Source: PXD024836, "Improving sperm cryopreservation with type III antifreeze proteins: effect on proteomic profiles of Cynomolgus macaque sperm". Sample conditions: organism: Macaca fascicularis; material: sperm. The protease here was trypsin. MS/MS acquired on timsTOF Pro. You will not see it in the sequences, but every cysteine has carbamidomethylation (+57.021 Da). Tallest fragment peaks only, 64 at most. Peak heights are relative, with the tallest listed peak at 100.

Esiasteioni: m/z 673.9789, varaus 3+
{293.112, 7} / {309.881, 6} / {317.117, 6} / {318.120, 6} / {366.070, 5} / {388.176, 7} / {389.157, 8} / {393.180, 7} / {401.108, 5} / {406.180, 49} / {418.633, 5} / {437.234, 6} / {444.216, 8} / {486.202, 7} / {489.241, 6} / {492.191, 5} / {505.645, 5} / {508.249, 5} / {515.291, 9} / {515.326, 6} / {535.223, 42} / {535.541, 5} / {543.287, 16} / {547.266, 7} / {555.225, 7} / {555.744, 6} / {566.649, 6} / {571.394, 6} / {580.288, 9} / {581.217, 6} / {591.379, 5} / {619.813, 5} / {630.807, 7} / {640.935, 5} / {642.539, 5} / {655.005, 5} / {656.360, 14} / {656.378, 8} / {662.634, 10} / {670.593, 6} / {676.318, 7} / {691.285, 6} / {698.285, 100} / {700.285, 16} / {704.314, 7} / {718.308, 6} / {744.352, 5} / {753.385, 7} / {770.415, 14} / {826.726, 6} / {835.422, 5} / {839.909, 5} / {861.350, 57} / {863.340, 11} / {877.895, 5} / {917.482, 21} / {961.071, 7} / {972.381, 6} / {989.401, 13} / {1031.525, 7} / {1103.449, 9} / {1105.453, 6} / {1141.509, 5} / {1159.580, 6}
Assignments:
698.29: y_5
861.35: y_6
406.18: y_3
535.22: y_4
917.48: b_7
543.29: b_4
770.42: b_6
989.40: y_7
1103.45: y_8
515.29: a_4
580.29: b_9++
656.38: b_5
444.22: b_3
389.16: y_3-NH3
1031.53: b_8
486.20: y_7-H2O++
753.39: b_6-NH3
293.11: int YE
489.24: int LNFN
1159.58: b_9
972.38: y_7-NH3
318.12: y_2-NH3
Best match: KWEVLNFNQYYEACR - 0.99
Chemical formula: C92H130N24O26S | Theoretical neutral mass: 2018.9309 Da | Precursor error: -7.9 ppm | Intensity explained: 61% | Backbone bonds with an ion: 10 of 14 | Observed mass: 2018.915 Da